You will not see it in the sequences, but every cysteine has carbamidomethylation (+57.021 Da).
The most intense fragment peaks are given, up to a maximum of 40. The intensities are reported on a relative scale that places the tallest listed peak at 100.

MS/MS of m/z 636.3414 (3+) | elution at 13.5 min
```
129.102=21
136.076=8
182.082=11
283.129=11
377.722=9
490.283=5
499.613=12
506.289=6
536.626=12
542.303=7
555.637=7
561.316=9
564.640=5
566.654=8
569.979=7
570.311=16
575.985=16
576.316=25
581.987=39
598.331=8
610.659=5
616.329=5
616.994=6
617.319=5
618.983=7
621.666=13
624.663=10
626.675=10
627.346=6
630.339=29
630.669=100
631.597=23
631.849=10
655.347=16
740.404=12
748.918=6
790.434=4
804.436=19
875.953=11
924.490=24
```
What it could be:
  RSKPERKERISEQTY: confident
Theoretical neutral mass: 1906.0021 Da
Matched intensity: 44%
Bond coverage: 7 of 14
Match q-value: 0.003
Peptide ends: one end was not made by the enzyme
Order taken from the database: S2-E5, K7-E8, R9-E12
Annotated peaks: 182.082 y1, 283.129 y2, 655.347 y10++, 875.953 y14++, 598.331 b5, 377.722 b6++, 506.289 b8++, 748.918 b12++, 740.404 b12-NH3++, 804.436 b13-NH3++, 630.339 parent-H2O+++, 630.669 parent-NH3+++, 136.076 imm. Y

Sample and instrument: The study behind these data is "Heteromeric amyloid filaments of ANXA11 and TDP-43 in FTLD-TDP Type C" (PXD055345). The sample is from Homo sapiens. Experimental condition: material: prefrontal cortex, sarkosyl-insoluble filament extract; clinical group: FTLD-TDP type C; extract: sarkosyl-insoluble, chymotrypsin digest; fraction: 3. Digest: chymotrypsin. Instrument used: Q Exactive Plus. Fragmentation used: HCD.